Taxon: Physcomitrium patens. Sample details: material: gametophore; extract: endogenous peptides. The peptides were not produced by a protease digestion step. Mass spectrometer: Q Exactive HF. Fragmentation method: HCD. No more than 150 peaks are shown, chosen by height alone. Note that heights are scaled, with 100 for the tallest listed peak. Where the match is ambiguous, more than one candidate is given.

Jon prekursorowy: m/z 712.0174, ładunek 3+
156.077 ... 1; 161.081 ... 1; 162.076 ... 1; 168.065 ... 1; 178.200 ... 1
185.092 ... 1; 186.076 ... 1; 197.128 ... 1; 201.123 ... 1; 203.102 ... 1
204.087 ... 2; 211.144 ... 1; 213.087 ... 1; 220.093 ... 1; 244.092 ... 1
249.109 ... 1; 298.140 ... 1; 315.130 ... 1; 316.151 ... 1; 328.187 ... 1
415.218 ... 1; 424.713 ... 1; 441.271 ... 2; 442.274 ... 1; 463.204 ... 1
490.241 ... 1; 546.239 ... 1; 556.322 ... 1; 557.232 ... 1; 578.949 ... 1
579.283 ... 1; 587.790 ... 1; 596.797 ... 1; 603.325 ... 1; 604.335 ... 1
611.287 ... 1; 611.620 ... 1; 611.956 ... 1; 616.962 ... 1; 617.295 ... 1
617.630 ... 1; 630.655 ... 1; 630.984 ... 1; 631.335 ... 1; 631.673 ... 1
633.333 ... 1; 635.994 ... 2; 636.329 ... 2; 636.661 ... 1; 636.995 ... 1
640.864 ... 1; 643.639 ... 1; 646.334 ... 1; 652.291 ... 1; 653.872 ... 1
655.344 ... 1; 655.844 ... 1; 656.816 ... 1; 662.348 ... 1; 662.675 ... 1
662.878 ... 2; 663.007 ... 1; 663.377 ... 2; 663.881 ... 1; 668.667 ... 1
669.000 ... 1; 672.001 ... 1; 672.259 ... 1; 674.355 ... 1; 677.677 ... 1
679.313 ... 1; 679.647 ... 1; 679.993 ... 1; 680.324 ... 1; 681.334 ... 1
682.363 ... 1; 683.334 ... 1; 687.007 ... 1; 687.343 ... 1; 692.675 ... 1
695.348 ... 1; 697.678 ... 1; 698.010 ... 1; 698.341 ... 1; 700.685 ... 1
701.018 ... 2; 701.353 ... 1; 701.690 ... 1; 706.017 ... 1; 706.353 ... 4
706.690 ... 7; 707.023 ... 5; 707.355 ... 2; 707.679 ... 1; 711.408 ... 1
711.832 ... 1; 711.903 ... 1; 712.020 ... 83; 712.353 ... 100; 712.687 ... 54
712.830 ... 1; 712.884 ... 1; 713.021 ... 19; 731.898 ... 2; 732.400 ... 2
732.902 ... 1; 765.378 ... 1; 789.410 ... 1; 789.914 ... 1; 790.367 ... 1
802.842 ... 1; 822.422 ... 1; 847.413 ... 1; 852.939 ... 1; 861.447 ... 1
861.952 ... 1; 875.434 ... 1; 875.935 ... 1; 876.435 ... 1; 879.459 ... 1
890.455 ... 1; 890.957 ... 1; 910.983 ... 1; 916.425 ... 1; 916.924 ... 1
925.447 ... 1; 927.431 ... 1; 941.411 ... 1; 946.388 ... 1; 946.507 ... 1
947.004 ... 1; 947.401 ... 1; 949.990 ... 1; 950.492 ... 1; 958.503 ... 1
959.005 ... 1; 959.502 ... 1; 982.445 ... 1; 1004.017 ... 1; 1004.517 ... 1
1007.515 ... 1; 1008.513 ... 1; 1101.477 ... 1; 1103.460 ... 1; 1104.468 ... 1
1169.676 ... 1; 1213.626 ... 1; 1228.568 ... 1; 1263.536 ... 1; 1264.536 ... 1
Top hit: [+42.0106]-ADRGDDVAVGASRHERNPLG, probability 0.90
PTMs: acetylation on the N-terminus; Elemental formula: C86H140N32O32; Calculated monoisotopic mass: 2133.0311 Da; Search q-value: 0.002; Protein's organism: Physcomitrium patens; Neutral mass: 2133.030 Da; Order not fixed by the main ion series: A1-D2, G4-D5, A8-R13, H14-E15, R16-G20
What each peak is: 556.322 [y5], 557.232 [b5], 635.994 [y18(3+)], 636.329 [y18(3+) iso1], 636.661 [y18(3+) iso2], 636.995 [y18(3+) iso3], 656.816 [b13(2+)], 672.259 [b6], 682.363 [y13(2+)], 706.017 [precursor-H2O(3+)], 712.020 [precursor(3+)], 712.353 [precursor(3+) iso1], 712.687 [precursor(3+) iso2], 713.021 [precursor(3+) iso3], 731.898 [y14(2+)], 732.400 [y14(2+) iso1], 732.902 [y14(2+) iso2], 789.410 [y15(2+)], 789.914 [y15(2+) iso1], 822.422 [y7], 875.434 [y17(2+)], 875.935 [y17(2+) iso1], 876.435 [y17(2+) iso2], 916.425 [b17-NH3(2+)], 916.924 [b17-NH3(2+) iso1]